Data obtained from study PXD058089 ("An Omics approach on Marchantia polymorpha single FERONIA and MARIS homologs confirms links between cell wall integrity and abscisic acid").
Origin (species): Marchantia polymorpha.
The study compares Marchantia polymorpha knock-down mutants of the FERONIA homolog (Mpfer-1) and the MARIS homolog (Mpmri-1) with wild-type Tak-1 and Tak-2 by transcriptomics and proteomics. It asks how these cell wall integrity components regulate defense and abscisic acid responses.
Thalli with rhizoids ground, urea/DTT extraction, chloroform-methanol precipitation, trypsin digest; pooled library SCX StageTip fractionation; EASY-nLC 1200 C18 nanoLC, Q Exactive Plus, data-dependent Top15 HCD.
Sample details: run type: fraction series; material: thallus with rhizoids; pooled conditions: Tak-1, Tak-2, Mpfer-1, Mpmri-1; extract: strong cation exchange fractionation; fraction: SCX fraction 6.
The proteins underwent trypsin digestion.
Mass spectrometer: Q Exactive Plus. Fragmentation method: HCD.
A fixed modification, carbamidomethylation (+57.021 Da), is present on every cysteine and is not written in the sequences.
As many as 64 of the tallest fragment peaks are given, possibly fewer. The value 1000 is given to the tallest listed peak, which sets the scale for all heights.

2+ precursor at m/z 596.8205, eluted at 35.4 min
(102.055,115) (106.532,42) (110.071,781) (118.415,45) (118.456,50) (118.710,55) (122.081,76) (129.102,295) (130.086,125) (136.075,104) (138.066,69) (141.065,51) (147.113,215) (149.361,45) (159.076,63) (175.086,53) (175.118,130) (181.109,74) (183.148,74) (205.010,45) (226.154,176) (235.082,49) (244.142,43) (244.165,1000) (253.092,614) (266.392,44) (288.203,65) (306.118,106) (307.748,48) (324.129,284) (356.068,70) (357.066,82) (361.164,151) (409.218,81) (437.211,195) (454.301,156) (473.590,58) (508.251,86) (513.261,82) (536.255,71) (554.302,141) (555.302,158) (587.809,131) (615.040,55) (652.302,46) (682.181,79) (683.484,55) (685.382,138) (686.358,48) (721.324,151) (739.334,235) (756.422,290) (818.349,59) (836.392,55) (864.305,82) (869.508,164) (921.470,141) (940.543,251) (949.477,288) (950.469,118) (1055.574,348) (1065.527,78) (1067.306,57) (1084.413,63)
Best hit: HDAIASGSPLPK, 99%
Calculated mass: 1191.6248 Da; Mass error: +1.4 ppm; Share of listed intensity explained: 72%; Backbone bonds with an ion: 10 of 11; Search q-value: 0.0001; Source protein: VHS domain-containing protein (AXG93_1276s1050, A0A176WGY4); Order not shown by the fragments: S6-G7
Ions assigned:
ion	m/z
y(1)	147.113
y(2)	244.165
y(4)	454.301
y(7)	685.382
y(8)	756.422
y(9)	869.508
y(10)	940.543
y(11)	1055.574
b(2)	253.092
b(3)	324.129
b(4)	437.211
b(5)	508.251
b(7)	652.302
b(8)	739.334
b(9)	836.392
b(10)	949.477
y(1)-18	129.102
y(1)-17	130.086
y(2)-18	226.154
b(2)-18	235.082
b(3)-18	306.118
b(8)-18	721.324
b(8)-18^2	361.164
a(4)	409.218
a(10)	921.470
precursor-18^2	587.809
int(AS-18)	141.065
int(AS)	159.076
imm. H	110.071